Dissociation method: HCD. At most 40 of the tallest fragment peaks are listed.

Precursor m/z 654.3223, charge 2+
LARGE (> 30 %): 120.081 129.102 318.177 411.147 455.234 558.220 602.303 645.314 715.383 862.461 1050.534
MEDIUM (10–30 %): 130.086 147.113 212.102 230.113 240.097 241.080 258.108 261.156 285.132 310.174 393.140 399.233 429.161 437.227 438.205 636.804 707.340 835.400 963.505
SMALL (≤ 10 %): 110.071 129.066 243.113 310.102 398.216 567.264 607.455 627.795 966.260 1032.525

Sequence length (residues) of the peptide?
The peptide has 11 residues.

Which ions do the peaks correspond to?
immonium H = 110.071, immonium F = 120.081, y1-H2O+ = 129.102, y1-NH3+ = 130.086, y1+ = 147.113, a2+ = 230.113, b2-H2O+ = 240.097, b2-NH3+ = 241.080, b2+ = 258.108, y2+ = 261.156, int FH = 285.132, y3+ = 318.177, int LFH = 398.216, b4-NH3+ = 429.161, y4-H2O+ = 437.227, y4-NH3+ = 438.205, y4+ = 455.234, y5+ = 602.303, p-H2O++ = 645.314, y6+ = 715.383, b7-H2O+ = 835.400, y7+ = 862.461, y8+ = 963.505, y9-H2O+ = 1032.525, y9+ = 1050.534

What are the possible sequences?
QESTFLFHGNK (0.99)

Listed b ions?
b2.